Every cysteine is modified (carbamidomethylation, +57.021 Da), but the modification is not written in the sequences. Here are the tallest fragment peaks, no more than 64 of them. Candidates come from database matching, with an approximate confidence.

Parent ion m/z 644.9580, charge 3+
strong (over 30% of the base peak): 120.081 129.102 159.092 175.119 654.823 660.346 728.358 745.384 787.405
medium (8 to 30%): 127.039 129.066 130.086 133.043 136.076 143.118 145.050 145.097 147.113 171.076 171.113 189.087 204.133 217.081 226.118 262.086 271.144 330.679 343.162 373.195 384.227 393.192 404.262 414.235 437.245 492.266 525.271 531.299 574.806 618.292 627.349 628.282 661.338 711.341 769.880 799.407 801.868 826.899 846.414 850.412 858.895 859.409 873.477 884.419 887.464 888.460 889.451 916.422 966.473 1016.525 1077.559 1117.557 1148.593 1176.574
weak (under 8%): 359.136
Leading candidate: TDNM[Oxidation]FCAGFKPEDTKR
How sure: firm
Molecular formula: C81H125N23O28S2
Calculated monoisotopic mass: 1931.8506 Da
Error: +0.8 ppm
Intensity explained: 36%
Bonds covered: 10 of 15
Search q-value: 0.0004
From protein: Prothrombin (f2, A0A8C4GZK5)
Residues: 538-553
Precursor neutral mass: 1931.852 Da
Order taken from the database: T1-D2, G8-F9, P11-D13, T14-K15
Fragment matches: {"y1 +R": 175.119, "y3 +TK": 404.262, "y6 +PED": 745.384, "y6^2": 373.195, "y7 +K": 873.477, "y7^2": 437.245, "y9 +GF": 1077.559, "y10 +A": 1148.593, "y10^2": 574.806, "y11^2 +C": 654.823, "y12^2 +F": 728.358, "y13^2 +M[Oxidation]": 801.868, "y14^2 +N": 858.895, "b2 +TD": 217.081, "y13-CH4SO^2": 769.880, "y14-CH4SO^2": 826.899, "a2": 189.087, "F immonium": 120.081, "C(cam) immonium": 133.043}

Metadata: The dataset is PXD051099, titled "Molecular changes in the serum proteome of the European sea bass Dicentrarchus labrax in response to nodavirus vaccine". The sample is from Dicentrarchus labrax. Recorded for this sample: material: blood serum. Proteins were subjected to digestion with trypsin. Measurements were performed with Orbitrap Exploris 480 as the instrument.